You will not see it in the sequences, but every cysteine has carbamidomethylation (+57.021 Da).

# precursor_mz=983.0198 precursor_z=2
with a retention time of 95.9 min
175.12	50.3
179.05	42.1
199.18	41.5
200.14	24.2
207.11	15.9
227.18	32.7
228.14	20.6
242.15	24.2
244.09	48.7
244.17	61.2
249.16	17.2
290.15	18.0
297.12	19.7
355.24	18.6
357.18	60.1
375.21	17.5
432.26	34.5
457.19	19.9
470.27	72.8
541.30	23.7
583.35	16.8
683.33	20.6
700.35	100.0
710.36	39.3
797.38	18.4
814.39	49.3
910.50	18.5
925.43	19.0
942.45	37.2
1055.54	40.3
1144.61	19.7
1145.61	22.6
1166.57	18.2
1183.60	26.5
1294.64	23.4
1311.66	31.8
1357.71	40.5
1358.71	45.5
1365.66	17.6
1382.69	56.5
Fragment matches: y6 at 700.35; b4 at 470.27; y2 at 244.17; int LQD at 357.18; y12 at 1382.69; y7 at 814.39; int QD at 244.09; a2 at 199.18; y9 at 1055.54; y8 at 942.45; b2 at 227.18; y11 at 1311.66; y10 at 1183.60; int LQ at 242.15; y11-NH3 at 1294.64; y6-NH3 at 683.33; int PNNM at 457.19; y8-NH3 at 925.43; b3 at 355.24; b8 at 910.50; y10-NH3 at 1166.57; y12-NH3 at 1365.66; y3 at 375.21; b5 at 583.35
Top candidate: ILQDIAQQLQNPNNMPK - 99%
Elemental formula: C84H141N25O27S
Error: +5.1 ppm
Intensity explained: 66%
Backbone bonds with an ion: 12 of 16
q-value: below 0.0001
Precursor neutral mass: 1964.025 Da

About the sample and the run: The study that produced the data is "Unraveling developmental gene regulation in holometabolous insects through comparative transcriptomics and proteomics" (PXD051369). The sample is from Bombyx mori. The sample: material: whole animal; time: egg, freshly laid (white); stage: egg. Enzyme used for proteolysis: trypsin. Instrument = Orbitrap Exploris 480; fragmentation = HCD.